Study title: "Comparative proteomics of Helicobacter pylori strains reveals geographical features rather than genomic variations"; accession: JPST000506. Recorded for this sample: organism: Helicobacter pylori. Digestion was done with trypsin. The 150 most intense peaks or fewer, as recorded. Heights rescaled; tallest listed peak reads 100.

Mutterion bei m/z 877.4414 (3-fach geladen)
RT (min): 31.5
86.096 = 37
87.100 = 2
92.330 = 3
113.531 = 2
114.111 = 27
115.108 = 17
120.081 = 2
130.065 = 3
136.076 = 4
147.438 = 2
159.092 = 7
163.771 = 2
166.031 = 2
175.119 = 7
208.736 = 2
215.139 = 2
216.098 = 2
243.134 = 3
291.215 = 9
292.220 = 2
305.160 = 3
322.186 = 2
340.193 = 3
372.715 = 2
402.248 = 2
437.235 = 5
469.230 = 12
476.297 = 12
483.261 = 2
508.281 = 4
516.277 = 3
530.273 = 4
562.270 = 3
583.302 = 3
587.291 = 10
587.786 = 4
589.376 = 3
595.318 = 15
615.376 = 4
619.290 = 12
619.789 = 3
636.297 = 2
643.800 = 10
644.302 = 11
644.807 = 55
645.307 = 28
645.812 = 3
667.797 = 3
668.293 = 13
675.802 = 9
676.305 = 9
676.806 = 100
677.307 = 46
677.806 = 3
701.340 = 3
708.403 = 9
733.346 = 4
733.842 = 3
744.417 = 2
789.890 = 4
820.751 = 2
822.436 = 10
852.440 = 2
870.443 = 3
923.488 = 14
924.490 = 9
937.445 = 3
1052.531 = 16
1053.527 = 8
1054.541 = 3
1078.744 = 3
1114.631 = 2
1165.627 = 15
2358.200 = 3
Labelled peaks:
- y1, 175.119
- y2, 322.186
- y4, 508.281
- y5, 595.318
- y6, 708.403
- y7, 822.436
- y8, 923.488
- y9, 1052.531
- y10, 1165.627
- y10++, 583.302
- b3++, 340.193
- b5, 937.445
- b5++, 469.230
- b6++, 562.270
- b7++, 619.290
- b8++, 676.806
- b9++, 733.346
- b10++, 789.890
- y2-NH3, 305.160
- b8-H2O++, 667.797
- b8-NH3++, 668.293
- IE-CO internal, 215.139
- TN internal, 216.098
- IE internal, 243.134
- imm L/I, 86.096
- imm F, 120.081
- imm W, 159.092
- reporter ion, 114.111
- reporter ion, 115.108
- imm L/I M+1, 87.100
- b7++ M+1, 619.789
- b8++ M+1, 677.307
- b8++ M+2, 677.806
- b9++ M+1, 733.842
- y8 M+1, 924.490
- y9 M+1, 1053.527
Proposed peptides:
1. [+144.1021]-M[+15.9949]K[+144.1021]DEEWNDIIETNLSSVFR, high
Modifications: an iTRAQ 4-plex tag on the N-terminus, oxidation on M1 and an iTRAQ 4-plex tag on K2; Elemental formula: C109[13C]6H180N28[15N]2O38S; Precursor error: +3.3 ppm; Matched intensity: 64%; Bonds covered: 14 of 18; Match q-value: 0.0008